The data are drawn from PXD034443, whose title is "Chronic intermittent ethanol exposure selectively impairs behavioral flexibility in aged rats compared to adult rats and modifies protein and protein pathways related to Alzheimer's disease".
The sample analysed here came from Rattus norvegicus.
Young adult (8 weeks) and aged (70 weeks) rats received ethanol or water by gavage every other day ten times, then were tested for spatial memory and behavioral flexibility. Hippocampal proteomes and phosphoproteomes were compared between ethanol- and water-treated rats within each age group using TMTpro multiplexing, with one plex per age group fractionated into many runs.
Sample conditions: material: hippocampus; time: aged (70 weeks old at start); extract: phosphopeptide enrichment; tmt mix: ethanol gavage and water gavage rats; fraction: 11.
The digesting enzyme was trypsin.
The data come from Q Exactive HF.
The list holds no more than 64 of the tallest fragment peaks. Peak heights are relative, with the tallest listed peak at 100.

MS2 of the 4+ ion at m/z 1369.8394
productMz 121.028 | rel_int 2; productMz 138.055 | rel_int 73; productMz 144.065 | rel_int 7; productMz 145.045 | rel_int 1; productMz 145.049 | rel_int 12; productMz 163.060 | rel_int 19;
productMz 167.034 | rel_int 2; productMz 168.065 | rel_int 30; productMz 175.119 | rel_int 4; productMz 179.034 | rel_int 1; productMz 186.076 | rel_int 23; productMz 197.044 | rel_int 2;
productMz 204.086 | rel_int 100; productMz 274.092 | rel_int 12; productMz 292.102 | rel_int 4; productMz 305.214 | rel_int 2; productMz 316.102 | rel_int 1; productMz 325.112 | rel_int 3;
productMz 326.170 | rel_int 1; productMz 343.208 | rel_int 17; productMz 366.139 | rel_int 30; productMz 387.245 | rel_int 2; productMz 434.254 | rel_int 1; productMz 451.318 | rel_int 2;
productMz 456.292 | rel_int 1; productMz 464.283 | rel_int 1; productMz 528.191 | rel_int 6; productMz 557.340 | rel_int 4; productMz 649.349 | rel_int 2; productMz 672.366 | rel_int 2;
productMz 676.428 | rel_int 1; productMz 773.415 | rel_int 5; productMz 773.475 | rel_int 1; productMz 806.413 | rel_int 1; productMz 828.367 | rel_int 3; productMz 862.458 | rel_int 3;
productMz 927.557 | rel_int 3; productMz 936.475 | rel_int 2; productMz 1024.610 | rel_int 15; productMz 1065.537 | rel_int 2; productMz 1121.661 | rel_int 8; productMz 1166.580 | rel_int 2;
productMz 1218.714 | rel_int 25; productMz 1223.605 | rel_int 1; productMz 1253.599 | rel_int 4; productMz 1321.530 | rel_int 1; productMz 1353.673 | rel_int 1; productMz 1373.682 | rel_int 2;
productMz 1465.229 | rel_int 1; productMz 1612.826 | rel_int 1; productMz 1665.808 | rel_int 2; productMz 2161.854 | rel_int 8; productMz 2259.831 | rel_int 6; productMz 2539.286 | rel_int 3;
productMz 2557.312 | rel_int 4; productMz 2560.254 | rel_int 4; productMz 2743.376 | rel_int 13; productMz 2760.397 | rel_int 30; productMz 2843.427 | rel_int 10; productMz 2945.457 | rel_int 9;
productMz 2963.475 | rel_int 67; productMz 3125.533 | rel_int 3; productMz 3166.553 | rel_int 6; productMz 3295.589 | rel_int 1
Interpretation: [+304.2071]-ESGANVTGFQLVNYTDTIPAR plus an N-glycan near 2919 Da; its composition is open, probability 90%
Precursor neutral mass: 5475.328 Da
Assigned peaks: {"138.055": "ox HexNAc fragment", "144.065": "ox HexNAc fragment", "168.065": "ox HexNAc-2H2O", "175.119": "y1", "186.076": "ox HexNAc-H2O", "204.086": "ox HexNAc", "274.092": "ox NeuAc-H2O", "292.102": "ox NeuAc", "305.214": "whole tag", "343.208": "y3", "366.139": "ox HexHexNAc", "434.254": "b1", "456.292": "y4", "528.191": "ox Hex2HexNAc", "557.340": "y5", "649.349": "b4", "672.366": "y6", "773.415": "y7", "862.458": "b6", "936.475": "y8", "2557.312": "Y0", "2760.397": "Y1", "2963.475": "Y2", "3125.533": "Y3"}